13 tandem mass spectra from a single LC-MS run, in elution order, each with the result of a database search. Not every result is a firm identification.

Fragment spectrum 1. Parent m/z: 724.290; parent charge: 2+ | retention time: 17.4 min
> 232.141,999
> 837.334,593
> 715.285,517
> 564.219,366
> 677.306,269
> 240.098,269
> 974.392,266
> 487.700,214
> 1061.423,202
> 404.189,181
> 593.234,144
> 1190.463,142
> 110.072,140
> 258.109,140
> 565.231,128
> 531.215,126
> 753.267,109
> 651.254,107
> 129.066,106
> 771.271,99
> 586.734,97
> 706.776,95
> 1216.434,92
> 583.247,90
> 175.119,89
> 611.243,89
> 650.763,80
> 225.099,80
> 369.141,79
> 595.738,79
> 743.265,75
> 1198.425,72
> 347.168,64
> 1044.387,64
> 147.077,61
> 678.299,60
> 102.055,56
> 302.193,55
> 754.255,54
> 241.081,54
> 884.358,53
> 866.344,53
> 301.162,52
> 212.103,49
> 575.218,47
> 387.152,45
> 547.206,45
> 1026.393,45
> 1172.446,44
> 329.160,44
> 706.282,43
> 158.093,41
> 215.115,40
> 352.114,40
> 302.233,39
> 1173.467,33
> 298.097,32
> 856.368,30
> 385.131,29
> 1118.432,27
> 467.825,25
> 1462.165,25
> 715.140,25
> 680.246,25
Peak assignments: a(1) = 102.055; Imm-H = 110.072; y(1)-NH3 = 158.093; y(1) = 175.119; y(2)-NH3 = 215.115; int. SH = 225.099; y(2) = 232.141; b(2)-H2O = 240.098; b(2)-NH3 = 241.081; b(2) = 258.109; int. HC(cam) = 298.097; y(3) = 347.168; b(3)-H2O = 369.141; int. SHC(cam) = 385.131; b(3) = 387.152; y(4) = 404.189; y(8)++ = 487.700; y(9)++ = 531.215; y(5) = 564.219; a(5) = 583.247; y(10)-H2O++ = 586.734; b(5)-H2O = 593.234; y(10)++ = 595.738; b(5) = 611.243; y(11)-H2O++ = 650.763; y(11)-NH3++ = 651.254; y(6) = 677.306; prec-H2O++ = 715.285; b(6)-H2O = 753.267; b(6) = 771.271; y(7) = 837.334; a(7) = 856.368; b(7)-H2O = 866.344; b(7) = 884.358; y(8) = 974.392; b(8) = 1044.387; y(9) = 1061.423; y(10)-H2O = 1172.446; y(10) = 1190.463; b(10)-H2O = 1198.425; b(10) = 1216.434
Match: EQESHC(cam)IC(cam)GN(deam)GR
Confidence: near certain
Explained intensity: 84%
Observed mass: 1446.565 Da

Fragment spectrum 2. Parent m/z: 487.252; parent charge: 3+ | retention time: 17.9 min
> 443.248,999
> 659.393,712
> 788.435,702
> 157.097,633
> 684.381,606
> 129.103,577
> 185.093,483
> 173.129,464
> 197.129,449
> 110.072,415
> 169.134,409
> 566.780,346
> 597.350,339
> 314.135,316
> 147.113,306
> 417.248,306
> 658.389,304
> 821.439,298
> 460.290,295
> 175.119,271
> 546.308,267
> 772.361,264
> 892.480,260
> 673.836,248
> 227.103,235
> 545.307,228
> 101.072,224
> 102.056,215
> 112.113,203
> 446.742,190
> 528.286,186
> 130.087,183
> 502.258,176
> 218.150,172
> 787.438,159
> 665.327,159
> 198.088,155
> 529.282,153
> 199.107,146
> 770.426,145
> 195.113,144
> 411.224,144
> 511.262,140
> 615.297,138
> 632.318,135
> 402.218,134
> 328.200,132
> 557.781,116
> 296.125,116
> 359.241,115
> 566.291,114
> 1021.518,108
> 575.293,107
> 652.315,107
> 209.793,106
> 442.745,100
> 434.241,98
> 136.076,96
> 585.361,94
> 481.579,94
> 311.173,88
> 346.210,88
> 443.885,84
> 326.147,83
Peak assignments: Imm-Q = 101.072; Imm-E = 102.056; Imm-H = 110.072; a(1) = 112.113; a(2) = 169.134; y(1) = 175.119; b(2) = 197.129; b(3) = 311.173; int. SHT = 326.147; y(3) = 359.241; y(7)-H2O++ = 402.218; y(7)++ = 411.224; y(8)++ = 446.742; y(4) = 460.290; prec-NH3+++ = 481.579; y(9)-H2O++ = 502.258; y(9)++ = 511.262; y(10)-H2O++ = 566.291; y(10)-NH3++ = 566.780; y(10)++ = 575.293; y(5) = 597.350; y(11)++ = 632.318; y(12)-NH3++ = 652.315; y(6) = 684.381; y(7) = 821.439; y(8) = 892.480; y(9) = 1021.518
Match: (+26)-LGNQEAHSHTALR
Confidence: toss-up
Observed mass: 1458.734 Da

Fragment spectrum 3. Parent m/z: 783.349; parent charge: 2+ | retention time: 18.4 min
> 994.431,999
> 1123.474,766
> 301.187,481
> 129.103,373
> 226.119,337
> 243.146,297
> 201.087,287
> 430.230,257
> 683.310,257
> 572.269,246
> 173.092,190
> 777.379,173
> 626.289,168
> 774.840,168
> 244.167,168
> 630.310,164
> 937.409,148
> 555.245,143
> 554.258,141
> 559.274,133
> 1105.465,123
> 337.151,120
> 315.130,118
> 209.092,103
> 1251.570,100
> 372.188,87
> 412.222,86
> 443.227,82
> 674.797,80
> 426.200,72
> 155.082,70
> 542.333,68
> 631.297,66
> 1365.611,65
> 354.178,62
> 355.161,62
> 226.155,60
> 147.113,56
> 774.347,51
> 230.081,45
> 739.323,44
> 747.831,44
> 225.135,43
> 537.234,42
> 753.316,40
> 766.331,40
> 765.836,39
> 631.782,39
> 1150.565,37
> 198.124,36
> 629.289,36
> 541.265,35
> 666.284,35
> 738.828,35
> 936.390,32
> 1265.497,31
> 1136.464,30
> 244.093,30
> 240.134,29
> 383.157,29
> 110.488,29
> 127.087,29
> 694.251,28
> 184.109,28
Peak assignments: int. GP-CO = 127.087; y(1)-H2O = 129.103; y(1) = 147.113; int. GP = 155.082; a(2) = 173.092; b(2) = 201.087; y(2)-H2O = 226.155; int. NK = 243.146; int. EN = 244.093; y(2) = 244.167; y(3) = 301.187; b(3) = 315.130; int. ENK-H2O = 354.178; int. ENK = 372.188; y(4)-H2O = 412.222; b(4)-NH3 = 426.200; y(4) = 430.230; b(4) = 443.227; y(5)-H2O = 541.265; b(5)-H2O = 554.258; b(5)-NH3 = 555.245; y(5) = 559.274; b(5) = 572.269; y(11)++ = 626.289; b(6) = 629.289; y(6) = 630.310; y(12)-NH3++ = 674.797; y(12)++ = 683.310; y(13)-H2O++ = 738.828; y(13)-NH3++ = 739.323; y(13)++ = 747.831; prec-H2O++ = 774.347; prec-NH3++ = 774.840; y(7) = 777.379; b(8) = 936.390; y(8) = 937.409; y(9) = 994.431; y(10)-H2O = 1105.465; y(10) = 1123.474; b(10) = 1136.464; y(11) = 1251.570; y(12) = 1365.611
Match: AENKEGC(cam)FAEEGPK
Confidence: near certain
Explained intensity: 84%
Observed mass: 1564.683 Da

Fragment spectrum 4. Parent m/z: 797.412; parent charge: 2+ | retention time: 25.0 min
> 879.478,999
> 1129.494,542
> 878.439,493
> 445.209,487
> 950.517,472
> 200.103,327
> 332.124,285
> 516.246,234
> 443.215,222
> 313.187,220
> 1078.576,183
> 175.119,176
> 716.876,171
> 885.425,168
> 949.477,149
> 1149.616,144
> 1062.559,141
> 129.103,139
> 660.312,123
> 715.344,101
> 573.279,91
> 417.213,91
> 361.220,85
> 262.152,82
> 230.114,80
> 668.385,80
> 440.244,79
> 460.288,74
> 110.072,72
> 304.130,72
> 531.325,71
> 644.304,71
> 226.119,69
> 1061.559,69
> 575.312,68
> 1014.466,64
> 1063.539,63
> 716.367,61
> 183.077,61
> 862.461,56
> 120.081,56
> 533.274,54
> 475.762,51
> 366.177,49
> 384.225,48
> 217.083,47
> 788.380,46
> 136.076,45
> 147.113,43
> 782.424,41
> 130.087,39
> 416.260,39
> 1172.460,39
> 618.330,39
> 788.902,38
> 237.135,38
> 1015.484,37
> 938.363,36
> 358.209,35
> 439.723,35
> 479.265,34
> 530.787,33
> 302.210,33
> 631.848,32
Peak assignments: Imm-H = 110.072; y(1) = 175.119; y(2) = 262.152; y(3) = 361.220; y(8)++ = 440.244; y(4) = 460.288; y(5) = 531.325; y(6) = 668.385; y(7) = 782.424; y(8)-NH3 = 862.461; y(8) = 879.478
Match: C(cam)HLAMVPNHAVVSR selected as M+3
Confidence: near certain
Explained intensity: 22%
Observed mass: 1592.809 Da (M+3 peak)

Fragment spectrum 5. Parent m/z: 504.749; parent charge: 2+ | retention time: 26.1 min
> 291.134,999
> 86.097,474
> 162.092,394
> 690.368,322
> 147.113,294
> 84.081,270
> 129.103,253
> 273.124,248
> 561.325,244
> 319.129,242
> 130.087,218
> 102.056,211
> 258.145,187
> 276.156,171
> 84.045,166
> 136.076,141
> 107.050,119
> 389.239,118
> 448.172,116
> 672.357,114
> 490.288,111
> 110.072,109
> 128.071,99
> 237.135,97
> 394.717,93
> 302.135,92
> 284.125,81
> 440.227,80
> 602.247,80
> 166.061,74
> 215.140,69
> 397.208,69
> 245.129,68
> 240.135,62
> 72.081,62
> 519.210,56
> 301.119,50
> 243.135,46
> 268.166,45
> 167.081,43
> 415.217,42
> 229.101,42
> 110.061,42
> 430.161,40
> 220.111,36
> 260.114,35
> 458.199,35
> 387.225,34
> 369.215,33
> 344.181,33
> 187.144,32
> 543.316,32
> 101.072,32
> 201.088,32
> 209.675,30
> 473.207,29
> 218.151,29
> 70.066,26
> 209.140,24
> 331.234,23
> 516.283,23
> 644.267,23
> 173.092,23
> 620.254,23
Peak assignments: Imm-E-H2O = 84.045; Imm-K-NH3 = 84.081; Imm-L/I = 86.097; Imm-E = 102.056; a(1) = 128.071; y(1)-H2O = 129.103; y(1)-NH3 = 130.087; Imm-Y = 136.076; y(1) = 147.113; int. AT = 173.092; int. TL-CO = 187.144; int. EA = 201.088; int. TL = 215.140; y(4)-NH3++ = 237.135; int. LE = 243.135; y(2)-H2O = 258.145; y(2) = 276.156; int. EAT-H2O = 284.125; a(2) = 291.134; b(2)-H2O = 301.119; int. EAT = 302.135; b(2) = 319.129; int. TLE = 344.181; y(3) = 389.239; int. EATL = 415.217; b(3)-H2O = 430.161; b(3) = 448.172; y(4) = 490.288; b(4) = 519.210; y(5)-H2O = 543.316; y(5) = 561.325; b(5)-H2O = 602.247; b(5) = 620.254; y(6)-H2O = 672.357; y(6) = 690.368
Match: (+26)-EYEATLEK
Confidence: likely
Observed mass: 1007.483 Da

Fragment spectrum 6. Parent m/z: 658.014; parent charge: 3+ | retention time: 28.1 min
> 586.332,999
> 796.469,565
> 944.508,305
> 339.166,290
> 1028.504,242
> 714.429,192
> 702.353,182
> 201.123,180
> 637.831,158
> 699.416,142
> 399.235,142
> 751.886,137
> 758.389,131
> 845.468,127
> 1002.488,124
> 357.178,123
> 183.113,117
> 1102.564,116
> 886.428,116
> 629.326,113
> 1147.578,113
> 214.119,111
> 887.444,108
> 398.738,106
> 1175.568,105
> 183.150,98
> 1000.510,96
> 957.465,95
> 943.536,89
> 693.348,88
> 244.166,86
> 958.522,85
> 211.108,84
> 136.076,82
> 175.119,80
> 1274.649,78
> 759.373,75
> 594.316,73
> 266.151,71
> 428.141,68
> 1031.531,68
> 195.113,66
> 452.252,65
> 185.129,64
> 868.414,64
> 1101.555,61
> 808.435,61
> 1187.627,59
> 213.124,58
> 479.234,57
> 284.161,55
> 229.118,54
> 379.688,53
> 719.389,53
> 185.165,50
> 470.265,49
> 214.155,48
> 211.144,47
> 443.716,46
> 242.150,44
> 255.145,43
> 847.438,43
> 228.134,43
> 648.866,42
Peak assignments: y(1) = 175.119; int. TV-H2O = 183.113; int. PL-CO = 183.150; int. TV = 201.123; int. PL = 211.144; y(4)-NH3++ = 228.134; y(2)-NH3 = 255.145; b(6)++ = 379.688; y(8)++ = 398.738; b(3) = 399.235; b(7)++ = 443.716; b(8)++ = 479.234; y(6) = 586.332; b(5) = 629.326; y(7) = 699.416; y(8) = 796.469; b(7)-H2O = 868.414; b(7) = 886.428; y(9) = 943.536; b(8) = 957.465; a(9) = 1000.510; b(9) = 1028.504; a(10) = 1147.578; b(10) = 1175.568
Match: RLETEEQAAFPLGGTVPR selected as M+1
Confidence: near certain
Explained intensity: 49%
Observed mass: 1971.020 Da (M+1 peak)

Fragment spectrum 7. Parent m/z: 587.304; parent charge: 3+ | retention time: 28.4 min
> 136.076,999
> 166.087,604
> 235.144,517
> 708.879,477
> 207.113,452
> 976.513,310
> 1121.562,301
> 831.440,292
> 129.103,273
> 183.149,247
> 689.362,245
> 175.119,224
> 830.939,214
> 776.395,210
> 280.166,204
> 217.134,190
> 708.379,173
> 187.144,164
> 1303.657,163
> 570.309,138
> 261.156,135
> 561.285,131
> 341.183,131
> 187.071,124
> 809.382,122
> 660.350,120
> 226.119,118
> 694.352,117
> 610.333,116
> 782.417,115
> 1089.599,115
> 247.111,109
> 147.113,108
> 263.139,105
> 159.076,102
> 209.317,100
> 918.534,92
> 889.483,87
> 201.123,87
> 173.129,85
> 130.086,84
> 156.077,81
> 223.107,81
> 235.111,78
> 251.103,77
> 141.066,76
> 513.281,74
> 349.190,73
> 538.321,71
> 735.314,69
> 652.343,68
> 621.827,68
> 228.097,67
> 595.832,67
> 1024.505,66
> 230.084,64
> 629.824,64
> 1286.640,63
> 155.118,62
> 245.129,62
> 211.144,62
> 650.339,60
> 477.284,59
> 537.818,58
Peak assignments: y(1)-H2O = 129.103; y(1)-NH3 = 130.086; Imm-Y = 136.076; y(1) = 147.113; a(2) = 235.144; b(2)-H2O = 245.129; b(2) = 263.139; int. PDK = 341.183; y(2) = 349.190; y(3) = 477.284; y(5) = 689.362; y(6) = 776.395; y(7) = 889.483; y(8) = 976.513; y(9) = 1089.599
Match: YVASSYLSLSPDKW(ox)K
Confidence: very likely
Explained intensity: 33%
Observed mass: 1758.890 Da

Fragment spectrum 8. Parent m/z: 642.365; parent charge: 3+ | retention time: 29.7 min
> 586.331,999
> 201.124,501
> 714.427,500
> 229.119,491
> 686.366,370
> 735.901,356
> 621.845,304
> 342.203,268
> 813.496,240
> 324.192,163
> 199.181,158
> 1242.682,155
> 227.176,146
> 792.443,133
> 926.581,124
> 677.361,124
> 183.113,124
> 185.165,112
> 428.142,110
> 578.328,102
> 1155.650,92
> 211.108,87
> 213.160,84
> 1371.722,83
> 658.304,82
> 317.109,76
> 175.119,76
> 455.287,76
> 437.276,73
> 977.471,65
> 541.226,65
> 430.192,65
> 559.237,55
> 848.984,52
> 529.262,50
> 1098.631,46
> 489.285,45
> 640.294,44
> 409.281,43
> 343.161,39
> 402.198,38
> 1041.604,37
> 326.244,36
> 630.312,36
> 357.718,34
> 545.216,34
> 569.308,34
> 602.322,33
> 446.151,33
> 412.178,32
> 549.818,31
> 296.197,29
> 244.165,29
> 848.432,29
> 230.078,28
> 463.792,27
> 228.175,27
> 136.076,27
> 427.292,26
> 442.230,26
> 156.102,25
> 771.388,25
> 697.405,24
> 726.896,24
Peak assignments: y(1) = 175.119; a(2) = 185.165; b(2) = 213.160; b(3)-H2O = 324.192; b(3) = 342.203; a(4) = 427.292; b(4)-H2O = 437.276; int. LAQE = 442.230; b(4) = 455.287; y(11)++ = 621.845; y(13)-H2O++ = 726.896; y(13)++ = 735.901; y(14)++ = 792.443; y(11) = 1242.682
Match: LVQ(deam)LLDLAQEKVDVANR
Confidence: toss-up
Alternative assignments: VELLQDELALSEPRGKK - long shot
The fragments do not clearly separate these candidates.
Observed mass: 1924.073 Da

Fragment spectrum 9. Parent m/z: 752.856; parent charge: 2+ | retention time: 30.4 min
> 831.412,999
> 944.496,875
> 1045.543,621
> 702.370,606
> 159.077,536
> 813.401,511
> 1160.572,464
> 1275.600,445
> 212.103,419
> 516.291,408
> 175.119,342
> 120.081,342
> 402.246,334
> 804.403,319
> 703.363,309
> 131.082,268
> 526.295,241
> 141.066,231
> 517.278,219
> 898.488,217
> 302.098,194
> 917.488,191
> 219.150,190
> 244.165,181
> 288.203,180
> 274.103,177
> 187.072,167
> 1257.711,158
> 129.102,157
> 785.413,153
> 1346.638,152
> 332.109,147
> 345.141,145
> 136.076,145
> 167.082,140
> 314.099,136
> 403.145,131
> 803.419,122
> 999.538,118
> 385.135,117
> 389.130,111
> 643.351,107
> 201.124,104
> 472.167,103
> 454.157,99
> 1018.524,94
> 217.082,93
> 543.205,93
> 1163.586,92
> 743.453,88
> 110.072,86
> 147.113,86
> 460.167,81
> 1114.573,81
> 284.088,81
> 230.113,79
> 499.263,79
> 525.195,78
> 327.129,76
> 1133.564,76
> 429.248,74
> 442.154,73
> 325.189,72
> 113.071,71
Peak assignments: a(2) = 131.082; b(2)-H2O = 141.066; b(2) = 159.077; y(1) = 175.119; int. AD = 187.072; b(3)-H2O = 212.103; int. DT = 217.082; b(3) = 230.113; int. SAD = 274.103; y(2) = 288.203; int. ADD = 302.098; int. DDT-H2O = 314.099; b(4)-H2O = 327.129; int. DDT = 332.109; b(4) = 345.141; int. SADD = 389.130; y(3) = 402.246; int. ADDT = 403.145; b(5)-H2O = 442.154; b(5) = 460.167; y(4)-NH3 = 499.263; y(4) = 516.291; b(6)-H2O = 543.205; y(5) = 702.370; y(6)-H2O = 813.401; y(6) = 831.412; y(7) = 944.496; y(8) = 1045.543; y(9) = 1160.572; y(10) = 1275.600; y(11) = 1346.638
Match: ASADDTLT(fo)WNNLR
Confidence: very likely
Explained intensity: 66%
Observed mass: 1503.697 Da

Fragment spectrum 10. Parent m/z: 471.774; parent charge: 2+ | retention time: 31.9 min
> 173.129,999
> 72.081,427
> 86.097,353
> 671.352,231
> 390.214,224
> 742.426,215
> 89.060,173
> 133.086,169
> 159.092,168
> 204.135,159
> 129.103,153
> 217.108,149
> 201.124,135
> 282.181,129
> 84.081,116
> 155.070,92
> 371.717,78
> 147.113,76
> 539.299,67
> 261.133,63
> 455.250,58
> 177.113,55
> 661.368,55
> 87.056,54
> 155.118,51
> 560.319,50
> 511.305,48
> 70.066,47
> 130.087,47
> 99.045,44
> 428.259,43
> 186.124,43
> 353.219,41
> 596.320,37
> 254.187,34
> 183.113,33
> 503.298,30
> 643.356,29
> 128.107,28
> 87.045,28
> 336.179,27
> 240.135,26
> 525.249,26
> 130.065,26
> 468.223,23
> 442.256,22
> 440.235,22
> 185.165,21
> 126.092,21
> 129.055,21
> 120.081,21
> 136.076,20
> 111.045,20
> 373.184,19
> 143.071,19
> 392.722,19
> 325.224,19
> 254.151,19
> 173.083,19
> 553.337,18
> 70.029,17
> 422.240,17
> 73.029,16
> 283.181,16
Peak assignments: none made
Match: unassigned
Observed mass: 941.533 Da

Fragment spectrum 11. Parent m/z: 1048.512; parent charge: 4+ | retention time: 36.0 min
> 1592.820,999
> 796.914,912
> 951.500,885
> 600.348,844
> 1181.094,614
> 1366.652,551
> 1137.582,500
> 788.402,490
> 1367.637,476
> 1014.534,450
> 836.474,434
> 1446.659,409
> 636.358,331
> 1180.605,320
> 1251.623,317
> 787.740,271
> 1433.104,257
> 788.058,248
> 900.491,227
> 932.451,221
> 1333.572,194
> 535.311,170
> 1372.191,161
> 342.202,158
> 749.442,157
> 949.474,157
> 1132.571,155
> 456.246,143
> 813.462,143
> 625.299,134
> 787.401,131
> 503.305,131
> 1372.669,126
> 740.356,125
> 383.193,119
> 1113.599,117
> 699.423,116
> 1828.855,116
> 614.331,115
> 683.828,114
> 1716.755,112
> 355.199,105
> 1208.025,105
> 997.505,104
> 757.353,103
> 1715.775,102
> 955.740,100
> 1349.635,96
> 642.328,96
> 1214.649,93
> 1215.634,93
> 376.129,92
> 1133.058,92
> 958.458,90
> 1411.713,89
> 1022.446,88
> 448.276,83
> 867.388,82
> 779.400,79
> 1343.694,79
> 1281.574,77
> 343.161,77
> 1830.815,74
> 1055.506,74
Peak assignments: b(4) = 456.246; y(5) = 600.348; y(6) = 699.423; y(7) = 813.462; b(8)-H2O = 867.388; y(8) = 900.491; y(9)-NH3 = 997.505; y(9) = 1014.534; y(10) = 1113.599; y(11) = 1214.649; y(12) = 1343.694
Match: QVIDNEN(deam)AVNEYSSELEKHQLYIEETVNSNVPTNLR selected as M+1
Confidence: long shot
Alternative assignments: QVIDNENAVN(deam)EYSSELEKHQLYIEETVNSNVPTNLR selected as M+1 - long shot; QVIDN(deam)ENAVNEYSSELEKHQLYIEETVNSNVPTNLR selected as M+1 - long shot; Q(deam)VIDNENAVNEYSSELEKHQLYIEETVNSNVPTNLR selected as M+1 - long shot
Observed mass: 4190.019 Da (M+1 peak)

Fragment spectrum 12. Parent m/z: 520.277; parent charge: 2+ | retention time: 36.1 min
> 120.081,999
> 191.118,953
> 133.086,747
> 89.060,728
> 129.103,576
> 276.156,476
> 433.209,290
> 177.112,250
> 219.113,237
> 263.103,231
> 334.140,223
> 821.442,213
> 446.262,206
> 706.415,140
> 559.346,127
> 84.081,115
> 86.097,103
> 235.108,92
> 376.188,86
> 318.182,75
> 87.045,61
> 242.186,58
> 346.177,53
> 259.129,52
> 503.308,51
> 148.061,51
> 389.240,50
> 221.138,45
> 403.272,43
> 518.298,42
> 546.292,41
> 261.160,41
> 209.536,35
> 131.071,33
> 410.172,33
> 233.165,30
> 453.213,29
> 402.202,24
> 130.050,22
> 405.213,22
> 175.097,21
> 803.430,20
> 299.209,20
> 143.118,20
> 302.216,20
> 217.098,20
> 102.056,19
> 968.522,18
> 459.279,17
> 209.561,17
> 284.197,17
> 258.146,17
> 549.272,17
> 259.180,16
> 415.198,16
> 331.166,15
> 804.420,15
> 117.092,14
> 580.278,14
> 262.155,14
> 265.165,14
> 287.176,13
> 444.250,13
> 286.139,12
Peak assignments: Imm-K-NH3 = 84.081; Imm-L/I = 86.097; Imm-E = 102.056; Imm-F = 120.081; y(1)-H2O = 130.050; y(1) = 148.061; a(2) = 191.118; b(2) = 219.113; int. FL-CO = 233.165; int. FD-CO = 235.108; int. IK = 242.186; y(2)-H2O = 258.146; y(2)-NH3 = 259.129; int. FL = 261.160; int. FD = 263.103; y(2) = 276.156; int. LGI = 284.197; int. GIK = 299.209; int. FLG = 318.182; b(3) = 334.140; int. DFL = 376.188; y(3) = 389.240; int. FDF = 410.172; int. DFLG = 433.209; y(4) = 446.262; y(5) = 559.346; y(6) = 706.415; y(7)-H2O = 803.430; y(7)-NH3 = 804.420; y(7) = 821.442
Match: AFDFLGIKE
Confidence: near certain
Explained intensity: 62%
Observed mass: 1038.539 Da

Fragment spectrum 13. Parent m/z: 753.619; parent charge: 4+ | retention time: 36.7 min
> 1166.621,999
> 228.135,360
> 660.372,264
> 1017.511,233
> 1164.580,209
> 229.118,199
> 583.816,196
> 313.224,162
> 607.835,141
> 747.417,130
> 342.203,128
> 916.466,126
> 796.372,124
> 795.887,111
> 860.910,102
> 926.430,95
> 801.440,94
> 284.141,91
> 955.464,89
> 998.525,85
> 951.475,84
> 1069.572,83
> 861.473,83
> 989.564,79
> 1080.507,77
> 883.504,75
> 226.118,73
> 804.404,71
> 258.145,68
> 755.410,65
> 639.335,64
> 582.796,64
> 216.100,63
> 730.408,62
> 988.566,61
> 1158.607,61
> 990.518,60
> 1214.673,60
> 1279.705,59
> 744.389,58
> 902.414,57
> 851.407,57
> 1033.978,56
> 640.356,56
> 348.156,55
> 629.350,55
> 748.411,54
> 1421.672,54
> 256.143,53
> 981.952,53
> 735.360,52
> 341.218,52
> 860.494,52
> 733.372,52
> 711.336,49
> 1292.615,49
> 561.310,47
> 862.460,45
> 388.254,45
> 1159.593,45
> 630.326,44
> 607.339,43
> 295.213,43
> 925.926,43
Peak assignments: y(2)-NH3 = 258.145; b(3)-H2O = 295.213; b(3) = 313.224; y(3) = 388.254; b(6) = 660.372; y(6) = 733.372; y(13)++ = 795.887; y(14)-H2O++ = 851.407; y(7) = 861.473; y(15)++ = 925.926; y(15)++ 13C = 926.430; y(8) = 990.518; b(10) = 1158.607
Match: KAIPSYPWSQMEGIEDWEKESELQK selected as M+3
Confidence: very likely
Explained intensity: 18%
Observed mass: 3010.447 Da (M+3 peak)

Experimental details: The sample was taken from Ursus arctos arctos. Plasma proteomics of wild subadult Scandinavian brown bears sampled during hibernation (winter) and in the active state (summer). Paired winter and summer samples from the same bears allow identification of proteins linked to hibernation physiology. EDTA plasma denatured with deoxycholate, reduced, alkylated, 50K MWCO filtration, permeate trypsin digested, StageTip desalted; nanoLC (C18, 60 min gradient) Q Exactive HF, data-dependent top-20 HCD, positive mode. Experimental condition: material: blood plasma (EDTA); extract: 50K MWCO filter permeate. Proteolytic enzyme: trypsin. Acquisition: HCD on Q Exactive HF.